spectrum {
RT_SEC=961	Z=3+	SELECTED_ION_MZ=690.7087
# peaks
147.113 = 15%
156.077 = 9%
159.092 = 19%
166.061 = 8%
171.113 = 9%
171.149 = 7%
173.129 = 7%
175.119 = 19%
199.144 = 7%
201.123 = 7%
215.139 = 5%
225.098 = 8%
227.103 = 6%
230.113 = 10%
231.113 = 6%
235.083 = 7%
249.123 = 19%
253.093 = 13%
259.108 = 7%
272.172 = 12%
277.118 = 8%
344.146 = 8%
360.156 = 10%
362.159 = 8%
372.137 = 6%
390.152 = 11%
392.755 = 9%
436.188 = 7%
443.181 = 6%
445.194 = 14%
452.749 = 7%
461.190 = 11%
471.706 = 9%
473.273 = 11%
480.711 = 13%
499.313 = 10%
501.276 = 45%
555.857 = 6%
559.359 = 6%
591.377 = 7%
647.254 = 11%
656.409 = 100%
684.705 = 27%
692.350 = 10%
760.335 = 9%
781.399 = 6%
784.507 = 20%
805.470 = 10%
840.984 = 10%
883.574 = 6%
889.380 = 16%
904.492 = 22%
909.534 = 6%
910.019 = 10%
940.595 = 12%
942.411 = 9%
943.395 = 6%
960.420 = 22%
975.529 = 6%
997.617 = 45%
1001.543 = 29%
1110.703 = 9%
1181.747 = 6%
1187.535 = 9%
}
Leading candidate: [Formyl]-HSHAGELEALGGVKPAVLTR
ID confidence: likely
Also possible: HS[Formyl]HAGELEALGGVKPAVLTR (long shot)
The doubt is over which residue is modified.
Source protein: Band 3 anion transport protein (SLC4A1, P02730)
Organism: Homo sapiens
Peak assignments, assuming the first: b1 (166.061); int. LG (171.113); y1 (175.119); int. LT (215.139); a2 (225.098); b2-H2O (235.083); b2 (253.093); a3 (362.159); b3-H2O (372.137); b3 (390.152); y7 2+ (392.755); b8-H2O 2+ (436.188); b4-H2O (443.181); b8 2+ (445.194); b4 (461.190); b9-H2O 2+ (471.706); b9 2+ (480.711); y10 2+ (499.313); y11 2+ (555.857); y5 (559.359); y12 2+ (591.377); b6 (647.254); y6 (656.409); parent-H2O 3+ (684.705); b7 (760.335); y7 (784.507); y16 2+ (805.470); y17 2+ (840.984); y8 (883.574); b8 (889.380); y9 (940.595); b9-H2O (942.411); b9 (960.420); y10 (997.617); y11 (1110.703); y12 (1181.747); b12 (1187.535)

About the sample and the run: The sample analysed here came from Homo sapiens. Enzyme: trypsin. Measured on Q Exactive (HCD).